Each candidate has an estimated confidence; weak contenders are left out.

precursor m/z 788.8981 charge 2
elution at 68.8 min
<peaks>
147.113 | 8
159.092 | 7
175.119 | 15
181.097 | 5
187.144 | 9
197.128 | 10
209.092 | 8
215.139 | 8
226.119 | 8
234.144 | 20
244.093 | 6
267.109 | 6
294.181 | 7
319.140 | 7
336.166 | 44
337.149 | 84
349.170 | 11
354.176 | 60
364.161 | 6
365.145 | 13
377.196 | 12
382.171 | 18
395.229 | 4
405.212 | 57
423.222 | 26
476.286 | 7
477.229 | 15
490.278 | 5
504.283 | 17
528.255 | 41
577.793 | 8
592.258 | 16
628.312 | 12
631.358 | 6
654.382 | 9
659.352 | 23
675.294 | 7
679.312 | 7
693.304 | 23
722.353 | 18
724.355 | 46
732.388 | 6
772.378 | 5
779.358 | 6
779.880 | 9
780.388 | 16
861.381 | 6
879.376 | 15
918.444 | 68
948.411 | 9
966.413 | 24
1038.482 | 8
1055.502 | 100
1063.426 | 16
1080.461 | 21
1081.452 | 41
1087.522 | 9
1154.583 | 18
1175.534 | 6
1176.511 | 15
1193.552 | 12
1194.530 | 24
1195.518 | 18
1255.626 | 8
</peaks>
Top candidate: [Gln->pyro-Glu]-QPITVHEGQNICVR, probability 0.99
Modified residues: cyclisation to pyroglutamate on the N-terminus
Formula: C67H109N21O21S
Explained intensity: 45%
Cleavages seen: 9 of 13
From protein: Protein arginine N-methyltransferase 5 (Prmt5, A6KGU5)
Protein positions: 588-601
Species: Rattus norvegicus
Neutral mass: 1575.782 Da
Peaks accounted for:
<peaks>
147.113 | 8 "none"
159.092 | 7 "none"
175.119 | 15 "y(1)"
181.097 | 5 "a(2)"
187.144 | 9 "internal-IT-CO"
197.128 | 10 "internal-IT-H2O"
209.092 | 8 "b(2)"
215.139 | 8 "internal-IT"
226.119 | 8 "none"
234.144 | 20 "none"
244.093 | 6 "none"
267.109 | 6 "internal-HE"
294.181 | 7 "a(3)"
319.140 | 7 "none"
336.166 | 44 "none"
337.149 | 84 "none"
349.170 | 11 "none"
354.176 | 60 "none"
364.161 | 6 "none"
365.145 | 13 "none"
377.196 | 12 "y(3)"
382.171 | 18 "none"
395.229 | 4 "a(4)"
405.212 | 57 "b(4)-H2O"
423.222 | 26 "b(4)"
476.286 | 7 "none"
477.229 | 15 "none"
490.278 | 5 "y(4)"
504.283 | 17 "b(5)-H2O"
528.255 | 41 "y(9)++"
577.793 | 8 "y(10)++"
592.258 | 16 "none"
628.312 | 12 "y(11)++"
631.358 | 6 "a(6)"
654.382 | 9 "none"
659.352 | 23 "b(6)"
675.294 | 7 "none"
679.312 | 7 "none"
693.304 | 23 "none"
722.353 | 18 "none"
724.355 | 46 "none"
732.388 | 6 "y(6)"
772.378 | 5 "y(7)-NH3"
779.358 | 6 "none"
779.880 | 9 "parent-H2O++"
780.388 | 16 "parent-NH3++"
861.381 | 6 "none"
879.376 | 15 "none"
918.444 | 68 "y(8)"
948.411 | 9 "none"
966.413 | 24 "none"
1038.482 | 8 "y(9)-NH3"
1055.502 | 100 "y(9)"
1063.426 | 16 "none"
1080.461 | 21 "none"
1081.452 | 41 "none"
1087.522 | 9 "b(10)"
1154.583 | 18 "y(10)"
1175.534 | 6 "none"
1176.511 | 15 "none"
1193.552 | 12 "none"
1194.530 | 24 "none"
1195.518 | 18 "none"
1255.626 | 8 "y(11)"
</peaks>

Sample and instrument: Biological source: Rattus norvegicus. Conditions of this sample: material: beta cell line (insulinoma cells); extract: anti-FLAG co-immunoprecipitate, on-bead tryptic digest. Proteins were cut into peptides with trypsin. Which instrument and fragmentation? Q Exactive and HCD.